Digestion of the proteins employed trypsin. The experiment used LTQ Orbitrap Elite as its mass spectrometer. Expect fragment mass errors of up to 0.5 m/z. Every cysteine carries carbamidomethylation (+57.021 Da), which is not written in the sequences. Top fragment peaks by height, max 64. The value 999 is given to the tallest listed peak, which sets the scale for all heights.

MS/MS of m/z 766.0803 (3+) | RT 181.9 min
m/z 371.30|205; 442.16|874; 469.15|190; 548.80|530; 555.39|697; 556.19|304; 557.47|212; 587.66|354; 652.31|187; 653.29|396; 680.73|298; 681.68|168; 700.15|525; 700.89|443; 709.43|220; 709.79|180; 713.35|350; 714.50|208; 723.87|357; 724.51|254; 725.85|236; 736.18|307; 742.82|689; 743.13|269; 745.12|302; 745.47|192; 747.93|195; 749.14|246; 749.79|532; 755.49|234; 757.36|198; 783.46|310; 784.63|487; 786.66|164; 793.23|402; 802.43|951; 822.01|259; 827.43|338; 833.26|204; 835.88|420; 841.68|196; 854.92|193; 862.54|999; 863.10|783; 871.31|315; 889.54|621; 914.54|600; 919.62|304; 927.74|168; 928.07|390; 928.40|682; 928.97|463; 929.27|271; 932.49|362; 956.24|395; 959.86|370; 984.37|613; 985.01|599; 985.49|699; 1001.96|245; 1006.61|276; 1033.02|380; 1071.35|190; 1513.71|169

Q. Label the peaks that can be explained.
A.
* 442.16 = y4
* 555.39 = y5 +I
* 713.35 = y7 +SA
* 784.63 = y8 +A
* 742.82 = y22+++
* 557.47 = b6
* 1071.35 = b11
* 757.36 = b15++
* 835.88 = b17++ +AS
* 871.31 = b18++ +A
* 928.40 = b19++ +I
* 1033.02 = b21++ +LP
* 755.49 = b8-H2O
* 747.93 = b15-H2O++
* 745.47 = a8
* 984.37 = y19++ or b20++
* 556.19 = y5 13C
* 714.50 = y7 13C

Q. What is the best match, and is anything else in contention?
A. ASGLEVSENAIRDGIASAILPGR [99%]